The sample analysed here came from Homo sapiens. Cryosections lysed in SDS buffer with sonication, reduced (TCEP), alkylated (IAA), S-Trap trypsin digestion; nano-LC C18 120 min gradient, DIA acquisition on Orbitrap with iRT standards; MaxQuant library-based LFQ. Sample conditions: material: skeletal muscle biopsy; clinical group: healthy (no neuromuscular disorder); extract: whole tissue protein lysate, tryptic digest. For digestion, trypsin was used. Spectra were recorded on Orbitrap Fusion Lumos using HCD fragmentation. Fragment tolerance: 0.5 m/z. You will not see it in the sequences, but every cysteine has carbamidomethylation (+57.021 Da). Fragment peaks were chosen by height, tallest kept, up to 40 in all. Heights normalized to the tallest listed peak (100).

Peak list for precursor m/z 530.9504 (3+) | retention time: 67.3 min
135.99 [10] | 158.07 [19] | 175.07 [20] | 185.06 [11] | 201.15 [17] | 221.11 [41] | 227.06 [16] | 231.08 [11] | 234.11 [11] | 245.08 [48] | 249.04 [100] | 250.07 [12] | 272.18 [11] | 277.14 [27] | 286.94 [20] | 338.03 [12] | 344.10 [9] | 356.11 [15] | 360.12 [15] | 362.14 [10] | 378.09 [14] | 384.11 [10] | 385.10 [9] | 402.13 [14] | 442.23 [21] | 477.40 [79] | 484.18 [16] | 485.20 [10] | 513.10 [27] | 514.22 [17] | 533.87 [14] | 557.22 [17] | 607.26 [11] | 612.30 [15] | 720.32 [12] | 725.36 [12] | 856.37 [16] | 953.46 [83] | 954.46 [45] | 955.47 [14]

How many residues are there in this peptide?
It contains 13 residues.

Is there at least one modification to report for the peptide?
Modifications to report: none.

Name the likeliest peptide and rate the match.
FETFLPMLQHISK [99%]

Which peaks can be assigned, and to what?
y2 at 234.11 | a2 at 249.04 | b2 at 277.14 | b3-H2O at 360.12 | b3 at 378.09 | y8²⁺ at 477.40 | y4 at 484.18 | y9²⁺ at 533.87 | y10²⁺ at 607.26 | y5 at 612.30 | y6 at 725.36 | y7 at 856.37 | y8 at 953.46 | y8 iso1 at 954.46

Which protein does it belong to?
Myosin light chain 3 (MYL3, P08590), residues 111 to 123.